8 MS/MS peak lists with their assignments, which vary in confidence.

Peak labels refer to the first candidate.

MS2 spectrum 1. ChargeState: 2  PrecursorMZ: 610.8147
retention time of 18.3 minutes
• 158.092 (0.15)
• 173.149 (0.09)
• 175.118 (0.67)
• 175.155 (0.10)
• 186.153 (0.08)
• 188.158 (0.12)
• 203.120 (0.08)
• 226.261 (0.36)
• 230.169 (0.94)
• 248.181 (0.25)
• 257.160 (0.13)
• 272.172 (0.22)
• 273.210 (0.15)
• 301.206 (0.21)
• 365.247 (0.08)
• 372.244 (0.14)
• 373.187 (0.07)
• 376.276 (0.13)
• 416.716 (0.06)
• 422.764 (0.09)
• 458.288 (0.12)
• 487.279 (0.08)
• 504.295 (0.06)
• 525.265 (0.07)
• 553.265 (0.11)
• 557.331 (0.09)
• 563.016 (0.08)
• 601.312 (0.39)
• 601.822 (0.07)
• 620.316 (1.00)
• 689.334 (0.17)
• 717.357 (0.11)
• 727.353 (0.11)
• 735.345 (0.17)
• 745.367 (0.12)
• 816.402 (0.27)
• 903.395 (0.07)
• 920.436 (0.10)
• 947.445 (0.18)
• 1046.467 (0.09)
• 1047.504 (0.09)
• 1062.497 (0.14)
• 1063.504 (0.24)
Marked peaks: y1 = 175.118 | y6 = 620.316 | y7 = 735.345 | b1 = 301.206 | b2 = 372.244 | b4 = 601.312 | b6 = 745.367 | b7 = 816.402 | b8 = 947.445 | y1-NH3 = 158.092 | y2-NH3 = 257.160 | y9-NH3 = 903.395 | b6-H2O = 727.353 | a1 = 273.210 | a3 = 458.288 | intact tag = 230.169
What it could be:
* (+229.16)-AANN(+0.98)GSAMVR	confident
Species: Homo sapiens

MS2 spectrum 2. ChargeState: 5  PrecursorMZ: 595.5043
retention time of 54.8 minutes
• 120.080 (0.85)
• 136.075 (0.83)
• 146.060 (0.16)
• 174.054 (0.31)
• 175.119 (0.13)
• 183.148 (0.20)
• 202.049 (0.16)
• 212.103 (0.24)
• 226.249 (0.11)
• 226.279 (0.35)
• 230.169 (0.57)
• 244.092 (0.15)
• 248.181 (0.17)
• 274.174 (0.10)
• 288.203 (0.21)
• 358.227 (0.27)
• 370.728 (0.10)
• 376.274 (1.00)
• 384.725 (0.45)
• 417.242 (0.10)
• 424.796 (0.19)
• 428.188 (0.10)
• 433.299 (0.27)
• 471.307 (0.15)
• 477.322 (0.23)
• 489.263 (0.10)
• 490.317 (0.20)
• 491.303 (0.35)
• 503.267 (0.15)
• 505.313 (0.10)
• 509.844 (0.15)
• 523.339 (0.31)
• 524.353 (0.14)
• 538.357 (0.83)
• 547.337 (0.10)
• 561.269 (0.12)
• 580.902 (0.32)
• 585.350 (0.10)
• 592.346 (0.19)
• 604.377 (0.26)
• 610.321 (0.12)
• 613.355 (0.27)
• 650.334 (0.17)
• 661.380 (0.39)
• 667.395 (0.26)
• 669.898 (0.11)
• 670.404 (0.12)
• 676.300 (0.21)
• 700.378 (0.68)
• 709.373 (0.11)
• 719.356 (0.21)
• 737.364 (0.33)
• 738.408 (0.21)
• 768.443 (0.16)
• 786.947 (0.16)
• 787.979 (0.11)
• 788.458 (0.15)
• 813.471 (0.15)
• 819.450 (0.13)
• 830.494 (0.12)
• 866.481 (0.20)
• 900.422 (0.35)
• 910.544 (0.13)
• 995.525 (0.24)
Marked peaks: y1 = 376.274 | y2 = 433.299 | y3 = 490.317 | y4 = 547.337 | y4²⁺ = 274.174 | y6 = 661.380 | b3 = 503.267 | b4 = 650.334 | b5 = 737.364 | b6 = 900.422 | b5-H2O = 719.356 | a5 = 709.373 | int(AN(+0.98)G) = 244.092 | immonium F = 120.080 | immonium Y = 136.075 | intact tag = 230.169
What it could be:
* (+229.16)-ESGFSYPNFSLPAAN(+0.98)GLSSGVGGGGGK(+229.16)	likely
* (+229.16)-ESGFSYPN(+0.98)FSLPAANGLSSGVGGGGGK(+229.16)	unlikely
Species: Homo sapiens

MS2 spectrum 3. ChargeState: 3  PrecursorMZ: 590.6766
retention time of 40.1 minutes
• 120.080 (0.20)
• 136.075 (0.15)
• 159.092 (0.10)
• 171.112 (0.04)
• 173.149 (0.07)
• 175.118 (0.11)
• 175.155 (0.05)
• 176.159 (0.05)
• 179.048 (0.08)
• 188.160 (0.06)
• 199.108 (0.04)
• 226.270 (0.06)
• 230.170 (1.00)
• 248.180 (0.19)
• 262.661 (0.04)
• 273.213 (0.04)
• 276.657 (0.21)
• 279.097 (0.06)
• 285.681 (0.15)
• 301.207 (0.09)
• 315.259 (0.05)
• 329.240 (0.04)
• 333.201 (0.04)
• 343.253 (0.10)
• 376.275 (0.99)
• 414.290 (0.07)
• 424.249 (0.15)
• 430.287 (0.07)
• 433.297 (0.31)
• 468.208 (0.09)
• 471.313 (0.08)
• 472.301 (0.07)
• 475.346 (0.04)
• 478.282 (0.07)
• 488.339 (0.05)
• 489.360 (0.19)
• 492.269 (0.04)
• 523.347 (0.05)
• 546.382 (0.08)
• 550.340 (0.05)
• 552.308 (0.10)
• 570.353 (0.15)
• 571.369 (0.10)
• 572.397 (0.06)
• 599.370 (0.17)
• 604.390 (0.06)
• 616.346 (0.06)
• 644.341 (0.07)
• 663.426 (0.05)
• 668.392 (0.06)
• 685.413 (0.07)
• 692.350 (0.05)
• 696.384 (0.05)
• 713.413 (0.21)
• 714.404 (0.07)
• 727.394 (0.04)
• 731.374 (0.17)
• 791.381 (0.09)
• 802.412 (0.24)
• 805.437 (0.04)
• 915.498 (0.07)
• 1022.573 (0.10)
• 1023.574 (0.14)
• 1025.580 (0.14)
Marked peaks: y1 = 376.275 | y2 = 433.297 | y3 = 570.353 | y3²⁺ = 285.681 | b1 = 343.253 | b2 = 430.287 | b4 = 616.346 | b5 = 731.374 | b6 = 802.412 | b7 = 915.498 | a1 = 315.259 | intact tag = 230.170
What it could be:
* (+229.16)-ISAN(+0.98)DAIATLHGK(+229.16)	confident
Species: Homo sapiens

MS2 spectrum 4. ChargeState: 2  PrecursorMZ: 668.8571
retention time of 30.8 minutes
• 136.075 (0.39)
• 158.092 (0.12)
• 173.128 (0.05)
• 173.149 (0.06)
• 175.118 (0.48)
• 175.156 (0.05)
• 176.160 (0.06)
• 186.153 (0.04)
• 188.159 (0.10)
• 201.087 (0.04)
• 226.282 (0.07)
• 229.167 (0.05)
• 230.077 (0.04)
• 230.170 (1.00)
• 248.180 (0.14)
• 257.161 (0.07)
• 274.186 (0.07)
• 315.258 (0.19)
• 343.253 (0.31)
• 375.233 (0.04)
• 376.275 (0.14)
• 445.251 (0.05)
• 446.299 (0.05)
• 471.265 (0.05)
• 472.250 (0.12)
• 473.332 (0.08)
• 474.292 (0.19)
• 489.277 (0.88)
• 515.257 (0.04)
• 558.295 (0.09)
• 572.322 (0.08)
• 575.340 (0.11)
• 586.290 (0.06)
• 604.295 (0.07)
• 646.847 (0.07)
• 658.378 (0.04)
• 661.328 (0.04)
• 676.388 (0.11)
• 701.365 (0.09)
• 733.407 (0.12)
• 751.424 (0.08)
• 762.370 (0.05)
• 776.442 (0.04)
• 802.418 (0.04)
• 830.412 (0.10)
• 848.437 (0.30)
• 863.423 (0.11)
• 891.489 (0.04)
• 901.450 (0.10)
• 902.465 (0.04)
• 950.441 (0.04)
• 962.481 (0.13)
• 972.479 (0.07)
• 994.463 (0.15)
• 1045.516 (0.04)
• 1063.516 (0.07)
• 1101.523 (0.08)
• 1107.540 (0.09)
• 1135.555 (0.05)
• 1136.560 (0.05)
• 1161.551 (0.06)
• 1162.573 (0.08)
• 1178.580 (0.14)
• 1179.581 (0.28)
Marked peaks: y1 = 175.118 | y2 = 274.186 | y3 = 375.233 | y4 = 489.277 | y5 = 604.295 | y6 = 661.328 | y7 = 762.370 | y8 = 863.423 | y9 = 994.463 | b1 = 343.253 | b2 = 474.292 | b3 = 575.340 | b4 = 676.388 | b5 = 733.407 | b6 = 848.437 | b7 = 962.481 | b8 = 1063.516 | y1-NH3 = 158.092 | y2-NH3 = 257.161 | y4-H2O = 471.265 | y4-NH3 = 472.250 | y5-H2O = 586.290 | b4-H2O = 658.378 | b8-H2O = 1045.516 | a1 = 315.258 | a2 = 446.299 | int(N(+0.98)N) = 230.077 | intact tag = 230.170
What it could be:
* (+229.16)-LMTTGN(+0.98)NTVR	confident
Species: Homo sapiens

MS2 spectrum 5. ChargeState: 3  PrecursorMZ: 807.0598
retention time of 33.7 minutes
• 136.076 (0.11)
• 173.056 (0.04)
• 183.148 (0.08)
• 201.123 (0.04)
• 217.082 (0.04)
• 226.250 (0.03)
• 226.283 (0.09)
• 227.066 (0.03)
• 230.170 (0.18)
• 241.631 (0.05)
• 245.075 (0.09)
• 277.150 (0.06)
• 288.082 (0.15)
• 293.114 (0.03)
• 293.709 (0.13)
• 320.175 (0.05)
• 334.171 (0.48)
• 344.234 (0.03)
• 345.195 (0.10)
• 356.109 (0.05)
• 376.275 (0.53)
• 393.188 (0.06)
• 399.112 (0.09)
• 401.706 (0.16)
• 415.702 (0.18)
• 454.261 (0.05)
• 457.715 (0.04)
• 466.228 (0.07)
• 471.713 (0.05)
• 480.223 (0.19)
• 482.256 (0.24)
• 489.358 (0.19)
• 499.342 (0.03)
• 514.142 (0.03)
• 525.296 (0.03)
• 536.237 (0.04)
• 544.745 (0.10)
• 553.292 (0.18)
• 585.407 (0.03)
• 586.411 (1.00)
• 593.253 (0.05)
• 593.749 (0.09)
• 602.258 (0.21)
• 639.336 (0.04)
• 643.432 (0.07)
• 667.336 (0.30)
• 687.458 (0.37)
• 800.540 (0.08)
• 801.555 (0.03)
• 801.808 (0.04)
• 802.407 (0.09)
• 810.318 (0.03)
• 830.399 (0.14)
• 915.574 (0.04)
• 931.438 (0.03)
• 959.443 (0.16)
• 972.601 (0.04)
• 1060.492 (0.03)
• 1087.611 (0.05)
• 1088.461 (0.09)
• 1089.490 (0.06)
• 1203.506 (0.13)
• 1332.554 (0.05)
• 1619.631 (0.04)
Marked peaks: y1 = 376.275 | y2 = 489.358 | y3 = 586.411 | y3²⁺ = 293.709 | y4 = 687.458 | y4²⁺ = 344.234 | y5 = 800.540 | y6 = 915.574 | y7 = 972.601 | y8 = 1087.611 | b1 = 345.195 | b2 = 482.256 | b2²⁺ = 241.631 | b3 = 553.292 | b3²⁺ = 277.150 | b4 = 667.336 | b4²⁺ = 334.171 | b5 = 830.399 | b5²⁺ = 415.702 | b6 = 959.443 | b6²⁺ = 480.223 | b7²⁺ = 544.745 | b8 = 1203.506 | b8²⁺ = 602.258 | b9 = 1332.554 | b12 = 1619.631 | b12²⁺ = 810.318 | b6-NH3²⁺ = 471.713 | b7-NH3²⁺ = 536.237 | b8-H2O²⁺ = 593.253 | b8-NH3²⁺ = 593.749 | b12-NH3²⁺ = 801.808 | a2 = 454.261 | a3 = 525.296 | a4 = 639.336 | a5 = 802.407 | int(N(+0.98)G) = 173.056 | int(ED-CO) = 217.082 | int(ED-H2O) = 227.066 | int(ED) = 245.075 | int(N(+0.98)GD) = 288.082 | int(YE) = 293.114 | immonium Y = 136.076 | intact tag = 230.170
What it could be:
* (+229.16)-DHANYEEDEN(+0.98)GDITPIK(+229.16)	confident
Species: Homo sapiens

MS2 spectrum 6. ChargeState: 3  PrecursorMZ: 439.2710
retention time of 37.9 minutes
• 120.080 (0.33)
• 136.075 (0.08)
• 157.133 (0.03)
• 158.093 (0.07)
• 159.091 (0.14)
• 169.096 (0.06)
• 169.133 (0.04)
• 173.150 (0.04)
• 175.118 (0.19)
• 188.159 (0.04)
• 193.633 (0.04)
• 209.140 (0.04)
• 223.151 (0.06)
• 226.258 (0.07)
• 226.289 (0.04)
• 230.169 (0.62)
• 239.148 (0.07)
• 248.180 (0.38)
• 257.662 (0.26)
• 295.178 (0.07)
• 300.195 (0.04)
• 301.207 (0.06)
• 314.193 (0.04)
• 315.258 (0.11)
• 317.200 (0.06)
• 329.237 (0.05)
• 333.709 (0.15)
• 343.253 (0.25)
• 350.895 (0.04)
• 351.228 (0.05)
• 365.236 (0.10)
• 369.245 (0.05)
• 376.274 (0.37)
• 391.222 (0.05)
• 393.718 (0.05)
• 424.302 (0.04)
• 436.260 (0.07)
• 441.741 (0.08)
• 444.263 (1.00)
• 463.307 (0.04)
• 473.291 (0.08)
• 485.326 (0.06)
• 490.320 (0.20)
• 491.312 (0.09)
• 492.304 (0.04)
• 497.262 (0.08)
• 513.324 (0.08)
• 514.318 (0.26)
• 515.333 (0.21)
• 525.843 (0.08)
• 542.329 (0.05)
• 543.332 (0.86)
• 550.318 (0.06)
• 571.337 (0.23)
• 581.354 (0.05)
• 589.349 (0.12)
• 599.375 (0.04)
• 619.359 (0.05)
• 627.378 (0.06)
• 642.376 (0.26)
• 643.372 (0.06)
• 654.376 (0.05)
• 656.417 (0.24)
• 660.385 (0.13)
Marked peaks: y1 = 376.274 | y2 = 463.307 | y4 = 589.349 | y4²⁺ = 295.178 | y5 = 660.385 | b1 = 329.237 | b2 = 444.263 | b3 = 543.332 | b4 = 656.417 | y2-H2O²⁺ = 223.151 | y3-H2O = 514.318 | y3-H2O²⁺ = 257.662 | y4-H2O = 571.337 | y5-H2O = 642.376 | a3 = 515.333 | intact tag = 230.169
What it could be:
* (+229.16)-VDVIAGS(-18.01)SK(+229.16)	likely
* (+229.16)-VDVIAGSS(-18.01)K(+229.16)	unlikely
Same sequence; the site is what is uncertain.
Species: Homo sapiens

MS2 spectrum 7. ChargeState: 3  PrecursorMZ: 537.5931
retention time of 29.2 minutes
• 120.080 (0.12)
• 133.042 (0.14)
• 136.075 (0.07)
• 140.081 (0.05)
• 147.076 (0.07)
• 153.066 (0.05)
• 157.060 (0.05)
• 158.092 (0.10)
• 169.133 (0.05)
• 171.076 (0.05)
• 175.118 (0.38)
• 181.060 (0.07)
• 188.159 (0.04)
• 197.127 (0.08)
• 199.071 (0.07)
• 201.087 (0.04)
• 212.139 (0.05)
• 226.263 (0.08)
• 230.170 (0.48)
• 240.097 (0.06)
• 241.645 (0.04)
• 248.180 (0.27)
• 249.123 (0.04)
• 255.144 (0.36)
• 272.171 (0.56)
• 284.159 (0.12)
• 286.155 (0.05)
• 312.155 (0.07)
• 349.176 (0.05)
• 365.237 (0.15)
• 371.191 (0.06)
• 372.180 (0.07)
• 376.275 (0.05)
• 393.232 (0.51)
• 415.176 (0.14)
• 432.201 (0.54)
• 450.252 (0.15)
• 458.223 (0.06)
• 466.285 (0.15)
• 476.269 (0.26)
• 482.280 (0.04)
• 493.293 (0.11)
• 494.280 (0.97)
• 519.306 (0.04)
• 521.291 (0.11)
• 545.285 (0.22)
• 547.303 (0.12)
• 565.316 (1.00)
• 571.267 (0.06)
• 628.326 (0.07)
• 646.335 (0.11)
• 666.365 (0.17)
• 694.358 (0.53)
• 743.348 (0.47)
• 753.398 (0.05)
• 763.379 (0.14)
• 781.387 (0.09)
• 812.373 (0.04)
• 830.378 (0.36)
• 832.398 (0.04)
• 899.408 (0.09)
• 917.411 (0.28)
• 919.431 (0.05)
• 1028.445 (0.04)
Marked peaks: y1 = 175.118 | y2 = 272.171 | y3 = 432.201 | y4 = 545.285 | y5 = 646.335 | y6 = 743.348 | y6²⁺ = 372.180 | y7 = 830.378 | y8 = 917.411 | b1 = 393.232 | b2 = 494.280 | b3 = 565.316 | b4 = 694.358 | b5 = 781.387 | y1-NH3 = 158.092 | y2-NH3 = 255.144 | y3-NH3 = 415.176 | y5-H2O = 628.326 | y7-H2O = 812.373 | y8-H2O = 899.408 | y9-H2O = 1028.445 | b2-H2O = 476.269 | b3-H2O = 547.303 | b5-H2O = 763.379 | a1 = 365.237 | a2 = 466.285 | a4 = 666.365 | a5 = 753.398 | int(D(-18.01)T-CO) = 171.076 | int(D(-18.01)T-H2O) = 181.060 | int(D(-18.01)T) = 199.071 | int(AE) = 201.087 | int(D(-18.01)TL) = 312.155 | immonium C(cam) = 133.042 | immonium Y = 136.075 | intact tag = 230.170
What it could be:
* (+229.16)-YTAESSD(-18.01)TLC(+57.02)PR	possible
* (+229.16)-YTAESSDT(-18.01)LC(+57.02)PR	unlikely
* (+229.16)-YTAESS(-18.01)DTLC(+57.02)PR	unlikely
Same sequence; the site is what is uncertain.
Species: Homo sapiens

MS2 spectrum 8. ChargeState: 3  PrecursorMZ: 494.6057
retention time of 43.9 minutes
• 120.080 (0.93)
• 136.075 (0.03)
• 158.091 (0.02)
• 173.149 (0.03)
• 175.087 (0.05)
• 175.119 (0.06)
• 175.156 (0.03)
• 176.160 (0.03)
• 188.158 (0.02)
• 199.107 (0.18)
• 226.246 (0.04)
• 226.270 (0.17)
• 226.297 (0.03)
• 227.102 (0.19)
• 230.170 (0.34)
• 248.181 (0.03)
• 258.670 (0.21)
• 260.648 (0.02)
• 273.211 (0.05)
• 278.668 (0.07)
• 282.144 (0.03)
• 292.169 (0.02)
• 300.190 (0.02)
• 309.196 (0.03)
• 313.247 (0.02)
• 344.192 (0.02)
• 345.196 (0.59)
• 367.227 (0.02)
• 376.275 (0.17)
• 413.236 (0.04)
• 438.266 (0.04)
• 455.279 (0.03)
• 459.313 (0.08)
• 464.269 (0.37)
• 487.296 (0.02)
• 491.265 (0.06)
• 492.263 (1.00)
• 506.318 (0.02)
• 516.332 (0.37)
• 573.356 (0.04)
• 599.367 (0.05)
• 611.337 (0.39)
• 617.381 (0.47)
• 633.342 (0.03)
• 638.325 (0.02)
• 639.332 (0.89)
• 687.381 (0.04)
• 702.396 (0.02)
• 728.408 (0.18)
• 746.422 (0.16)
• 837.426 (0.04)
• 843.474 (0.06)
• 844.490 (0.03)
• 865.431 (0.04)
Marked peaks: y1 = 376.275 | y2 = 459.313 | y3 = 516.332 | y3²⁺ = 258.670 | y4 = 617.381 | y4²⁺ = 309.196 | y5 = 746.422 | y6 = 843.474 | b1 = 345.196 | b2 = 492.263 | b3 = 639.332 | b5 = 865.431 | y4-H2O = 599.367 | y4-H2O²⁺ = 300.190 | y5-H2O = 728.408 | y6-H2O²⁺ = 413.236 | a2 = 464.269 | a3 = 611.337 | a5 = 837.426 | int(PE-CO) = 199.107 | int(PE) = 227.102 | immonium F = 120.080 | intact tag = 230.170
What it could be:
* (+229.16)-DFFPETGT(-18.01)K(+229.16)	probable
Species: Homo sapiens

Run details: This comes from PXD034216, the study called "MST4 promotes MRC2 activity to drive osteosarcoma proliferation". The sample material stems from Homo sapiens. Sample details: strain: SaOS-2; material: osteosarcoma cells; tmt mix: MST4 overexpression and empty vector control, three replicates each. The proteins underwent trypsin digestion. How were the spectra acquired? On Orbitrap Fusion, using HCD.